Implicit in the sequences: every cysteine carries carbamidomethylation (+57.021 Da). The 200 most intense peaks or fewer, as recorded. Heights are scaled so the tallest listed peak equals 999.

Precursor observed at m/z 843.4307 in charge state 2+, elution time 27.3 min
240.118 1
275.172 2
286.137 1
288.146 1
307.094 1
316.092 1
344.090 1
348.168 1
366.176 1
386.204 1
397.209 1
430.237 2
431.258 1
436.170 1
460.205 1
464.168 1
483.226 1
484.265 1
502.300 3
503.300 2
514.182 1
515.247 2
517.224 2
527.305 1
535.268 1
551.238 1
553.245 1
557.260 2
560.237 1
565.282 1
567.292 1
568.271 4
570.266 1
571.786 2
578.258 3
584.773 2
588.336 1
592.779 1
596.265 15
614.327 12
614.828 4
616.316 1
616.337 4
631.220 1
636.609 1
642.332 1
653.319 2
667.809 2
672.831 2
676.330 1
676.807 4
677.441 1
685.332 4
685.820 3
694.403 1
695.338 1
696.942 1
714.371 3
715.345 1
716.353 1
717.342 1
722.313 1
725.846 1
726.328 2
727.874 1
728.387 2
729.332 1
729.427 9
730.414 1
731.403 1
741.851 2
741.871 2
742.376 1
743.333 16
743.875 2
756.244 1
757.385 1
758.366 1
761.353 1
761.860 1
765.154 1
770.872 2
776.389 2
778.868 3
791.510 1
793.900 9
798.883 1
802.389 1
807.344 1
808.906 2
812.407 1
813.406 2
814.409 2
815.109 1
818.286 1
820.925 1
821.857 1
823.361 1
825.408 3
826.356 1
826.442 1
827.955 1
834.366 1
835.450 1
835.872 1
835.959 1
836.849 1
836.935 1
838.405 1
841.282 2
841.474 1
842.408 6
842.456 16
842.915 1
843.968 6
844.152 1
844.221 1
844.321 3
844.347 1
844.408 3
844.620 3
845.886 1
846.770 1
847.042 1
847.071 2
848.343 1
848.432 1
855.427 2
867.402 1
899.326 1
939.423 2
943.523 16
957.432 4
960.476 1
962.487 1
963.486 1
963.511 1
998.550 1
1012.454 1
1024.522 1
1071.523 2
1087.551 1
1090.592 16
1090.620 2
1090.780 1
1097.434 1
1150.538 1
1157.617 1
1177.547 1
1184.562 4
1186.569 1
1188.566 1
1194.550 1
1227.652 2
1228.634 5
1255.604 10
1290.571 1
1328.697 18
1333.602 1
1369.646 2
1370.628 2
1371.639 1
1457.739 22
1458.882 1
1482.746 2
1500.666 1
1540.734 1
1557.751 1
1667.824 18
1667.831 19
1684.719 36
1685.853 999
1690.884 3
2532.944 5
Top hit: VEETHFVDLNANIGK [0.90]
Mods: none; Elemental formula: C74H116N20O25; Monoisotopic mass: 1684.8420 Da; Intensity explained: 80%; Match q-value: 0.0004; Measured neutral mass: 1684.847 Da
Assignments: y4 431.258 | y5 502.300 | y5 M+1 503.300 | a5 568.271 | b5-H2O 578.258 | b10^2 592.779 | b5 596.265 | y11^2 614.327 | y11^2 M+1 614.828 | y6 616.337 | b12-NH3^2 676.807 | b12^2 685.332 | a6 715.345 | a6 M+1 716.353 | y7 729.427 | b13^2 741.871 | b13^2 M+1 742.376 | b6 743.333 | b14-NH3^2 761.860 | y14^2 793.900 | y8-H2O 826.442 | b8-H2O 939.423 | y9 943.523 | b8 957.432 | y10 1090.592 | b10 1184.562 | y11 1227.652 | b11 1255.604 | y12 1328.697 | b12 1369.646 | y13 1457.739 | precursor 1685.853

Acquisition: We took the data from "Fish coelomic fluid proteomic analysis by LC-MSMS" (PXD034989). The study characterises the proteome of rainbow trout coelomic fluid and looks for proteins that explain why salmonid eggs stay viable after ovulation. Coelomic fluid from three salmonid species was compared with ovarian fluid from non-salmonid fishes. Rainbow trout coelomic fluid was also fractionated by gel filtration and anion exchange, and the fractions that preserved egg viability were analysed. Experimental condition: organism: Oncorhynchus mykiss. Proteins were cut into peptides with trypsin. The instrument used was timsTOF Pro.